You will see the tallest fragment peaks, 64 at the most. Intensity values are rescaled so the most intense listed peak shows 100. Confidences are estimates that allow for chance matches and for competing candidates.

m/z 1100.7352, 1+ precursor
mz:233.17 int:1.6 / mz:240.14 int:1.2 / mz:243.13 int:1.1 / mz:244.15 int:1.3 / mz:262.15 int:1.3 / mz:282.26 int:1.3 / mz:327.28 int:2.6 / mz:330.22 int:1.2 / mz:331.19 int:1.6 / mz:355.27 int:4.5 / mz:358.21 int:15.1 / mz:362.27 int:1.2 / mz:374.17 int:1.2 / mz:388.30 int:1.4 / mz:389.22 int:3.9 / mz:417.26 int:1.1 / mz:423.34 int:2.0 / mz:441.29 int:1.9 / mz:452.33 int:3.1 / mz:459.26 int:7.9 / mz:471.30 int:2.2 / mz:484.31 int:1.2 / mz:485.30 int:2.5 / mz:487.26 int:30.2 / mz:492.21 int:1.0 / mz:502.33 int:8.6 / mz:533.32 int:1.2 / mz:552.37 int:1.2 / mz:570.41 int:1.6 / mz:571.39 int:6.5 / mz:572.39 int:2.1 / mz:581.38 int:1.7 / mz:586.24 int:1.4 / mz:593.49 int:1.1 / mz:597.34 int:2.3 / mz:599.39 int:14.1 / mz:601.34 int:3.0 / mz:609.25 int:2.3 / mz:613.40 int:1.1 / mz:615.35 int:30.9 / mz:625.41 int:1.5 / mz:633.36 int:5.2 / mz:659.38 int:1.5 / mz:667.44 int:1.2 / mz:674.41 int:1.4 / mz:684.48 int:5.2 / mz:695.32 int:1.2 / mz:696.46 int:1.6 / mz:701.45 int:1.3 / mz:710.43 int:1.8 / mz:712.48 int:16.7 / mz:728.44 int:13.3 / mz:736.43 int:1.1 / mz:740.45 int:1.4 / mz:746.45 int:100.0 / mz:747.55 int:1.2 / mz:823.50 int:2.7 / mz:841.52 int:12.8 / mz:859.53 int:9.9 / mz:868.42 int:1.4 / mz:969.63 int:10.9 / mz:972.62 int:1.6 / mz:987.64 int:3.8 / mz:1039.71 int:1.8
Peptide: KLIPFLEKL
Match probability: 0.90
Calculated mass: 1099.7005 Da
Precursor mass error: +24.9 ppm
Explained intensity: 80%
Bond coverage: 8 of 8
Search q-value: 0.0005
Protein: CTD small phosphatase-like protein 2 (CTDSPL2, Q05D32)
Location: 434-442
Taxon: Homo sapiens
Residues whose order the peaks leave open: none
Identified fragments:
243.13 → internal LE
327.28 → a3
355.27 → b3
358.21 → internal IPF
452.33 → b4
471.30 → internal LIPF
484.31 → y4-H2O
485.30 → y4-NH3
487.26 → internal PFLE
502.33 → y4
571.39 → a5
572.39 → a5 13C
581.38 → b5-H2O
599.39 → b5
615.35 → internal PFLEK
684.48 → a6
712.48 → b6
728.44 → y6-H2O
746.45 → y6
823.50 → b7-H2O
841.52 → b7
859.53 → y7
969.63 → b8
972.62 → y8

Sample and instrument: Origin (species): Homo sapiens. Peptides analyzed as is, no protease digest. The mass spectrometer was timsTOF SCP.